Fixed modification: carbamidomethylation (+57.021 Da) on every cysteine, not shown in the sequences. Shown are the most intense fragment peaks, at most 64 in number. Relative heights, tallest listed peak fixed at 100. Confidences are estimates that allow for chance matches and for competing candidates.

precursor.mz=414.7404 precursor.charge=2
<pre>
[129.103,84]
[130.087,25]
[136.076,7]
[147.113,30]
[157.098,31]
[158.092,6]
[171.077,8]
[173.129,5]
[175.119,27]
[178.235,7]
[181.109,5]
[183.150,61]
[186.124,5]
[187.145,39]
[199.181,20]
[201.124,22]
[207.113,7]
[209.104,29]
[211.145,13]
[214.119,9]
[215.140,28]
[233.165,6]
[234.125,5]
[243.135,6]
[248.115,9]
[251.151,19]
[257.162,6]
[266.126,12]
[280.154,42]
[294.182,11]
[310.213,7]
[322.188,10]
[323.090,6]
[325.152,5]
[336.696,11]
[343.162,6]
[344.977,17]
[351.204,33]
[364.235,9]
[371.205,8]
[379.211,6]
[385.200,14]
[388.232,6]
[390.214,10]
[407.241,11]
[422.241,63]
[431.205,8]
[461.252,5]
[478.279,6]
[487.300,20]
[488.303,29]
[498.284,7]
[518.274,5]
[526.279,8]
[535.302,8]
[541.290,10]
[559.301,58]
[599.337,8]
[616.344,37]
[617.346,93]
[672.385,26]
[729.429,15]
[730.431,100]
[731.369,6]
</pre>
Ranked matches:
#1 [Carbamyl]-LLHAGFK, probability 85%
#2 something unlisted, probability 15%
Mods: carbamylation on the N-terminus
Precursor error: +1.1 ppm
Explained intensity: 37%
Fragment ions: y(1) at 147.113 | y(2) at 294.182 | y(3) at 351.204 | y(4) at 422.241 | y(5) at 559.301 | y(5)++ at 280.154 | y(6) at 672.385 | y(6)++ at 336.696 | b(1) at 157.098 | b(3) at 407.241 | b(4) at 478.279 | b(5) at 535.302 | y(1)-NH3 at 130.087 | a(1) at 129.103 | internal HAG at 266.126 | internal LHA at 322.188 | internal LHAG at 379.211

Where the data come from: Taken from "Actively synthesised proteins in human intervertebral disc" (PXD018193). The biological source of the sample is Homo sapiens. Enzyme: trypsin. Fragmentation by HCD; spectra measured on Orbitrap Fusion Lumos.